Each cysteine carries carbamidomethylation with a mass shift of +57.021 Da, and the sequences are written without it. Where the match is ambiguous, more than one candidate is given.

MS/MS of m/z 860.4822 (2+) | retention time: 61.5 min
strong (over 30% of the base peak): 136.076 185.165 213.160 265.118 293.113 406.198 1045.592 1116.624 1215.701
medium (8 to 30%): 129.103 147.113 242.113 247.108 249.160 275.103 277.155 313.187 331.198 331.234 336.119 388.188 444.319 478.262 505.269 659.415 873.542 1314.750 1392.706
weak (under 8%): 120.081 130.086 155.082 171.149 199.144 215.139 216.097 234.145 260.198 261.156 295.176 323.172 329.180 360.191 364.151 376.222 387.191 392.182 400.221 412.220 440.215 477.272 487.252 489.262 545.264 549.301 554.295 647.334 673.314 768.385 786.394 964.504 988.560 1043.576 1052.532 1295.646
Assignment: EYIVVAGDTLSQIALK
Estimated confidence: 99%
Modified residues: none; Formula: C78H130N18O25; Calculated monoisotopic mass: 1718.9455 Da; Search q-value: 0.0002; Protein: LysM domain-containing protein (TPE_0466, S5ZK63); Residues: 66-81; Neutral mass: 1718.950 Da
Annotation:
y1-H2O 129.103
y1-NH3 130.086
immonium Y 136.076
y1 147.113
internal-VV-CO 171.149
internal-IV-CO 185.165
internal-VV 199.144
internal-IV 213.160
internal-TL 215.139
internal-SQ 216.097
internal-YI-CO 249.160
y2 260.198
a2 265.118
b2-H2O 275.103
internal-YI 277.155
b2 293.113
internal-QIA 313.187
internal-LSQ 329.180
y3 331.234
internal-YIV 376.222
internal-GDTL 387.191
b3-H2O 388.188
internal-SQIA 400.221
b3 406.198
y4 444.319
a4 477.272
b4-H2O 487.252
b4 505.269
y6 659.415
y8 873.542
y9 988.560
y10 1045.592
y11 1116.624
y12 1215.701

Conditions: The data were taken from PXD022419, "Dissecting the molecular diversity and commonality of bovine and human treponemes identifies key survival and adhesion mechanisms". Sample details: organism: Treponema pedis; material: cell pellet. Proteins were subjected to digestion with trypsin. Which instrument? Q Exactive.